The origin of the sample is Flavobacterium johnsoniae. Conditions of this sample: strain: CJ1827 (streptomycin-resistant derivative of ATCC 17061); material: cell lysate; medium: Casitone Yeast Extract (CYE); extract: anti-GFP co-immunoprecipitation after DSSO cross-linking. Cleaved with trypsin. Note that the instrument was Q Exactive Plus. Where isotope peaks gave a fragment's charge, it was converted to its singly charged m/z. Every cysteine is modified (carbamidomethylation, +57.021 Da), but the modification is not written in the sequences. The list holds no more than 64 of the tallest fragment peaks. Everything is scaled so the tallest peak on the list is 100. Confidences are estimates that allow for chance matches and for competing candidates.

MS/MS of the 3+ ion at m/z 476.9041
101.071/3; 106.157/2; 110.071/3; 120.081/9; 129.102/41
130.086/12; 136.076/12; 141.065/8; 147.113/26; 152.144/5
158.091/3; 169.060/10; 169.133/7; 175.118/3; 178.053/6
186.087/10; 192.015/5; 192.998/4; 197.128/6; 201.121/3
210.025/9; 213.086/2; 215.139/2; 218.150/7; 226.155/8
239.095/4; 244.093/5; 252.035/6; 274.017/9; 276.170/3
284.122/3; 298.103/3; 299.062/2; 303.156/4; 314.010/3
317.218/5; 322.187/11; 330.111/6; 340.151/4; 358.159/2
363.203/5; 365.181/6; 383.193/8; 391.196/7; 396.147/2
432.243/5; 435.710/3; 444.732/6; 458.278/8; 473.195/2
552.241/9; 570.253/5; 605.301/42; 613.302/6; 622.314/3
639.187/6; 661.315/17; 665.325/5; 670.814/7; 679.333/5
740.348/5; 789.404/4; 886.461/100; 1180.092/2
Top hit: ANELDPKNDDVAK
Estimated confidence: secure
Theoretical neutral mass: 1427.6892 Da; Mass error: +0.9 ppm; Residues whose order the peaks leave open: E3-D5, N8-D9
Explained peaks: y(1) at 147.11, y(2) at 218.15, y(3) at 317.22, y(4) at 432.24, y(6) at 661.32, y(7) at 789.40, y(8) at 886.46, y(11)++ at 622.31, y(12)++ at 679.33, b(2) at 186.09, y(1)-H2O at 129.10, y(1)-NH3 at 130.09, y(2)-NH3 at 201.12, y(11)-H2O++ at 613.30, y(12)-NH3++ at 670.81, b(2)-NH3 at 169.06, b(3)-NH3 at 298.10, a(2) at 158.09, DP internal at 213.09, PK internal at 226.16, NE internal at 244.09, ELD-H2O internal at 340.15, ELD internal at 358.16, KNDD internal at 473.20, PKNDD internal at 570.25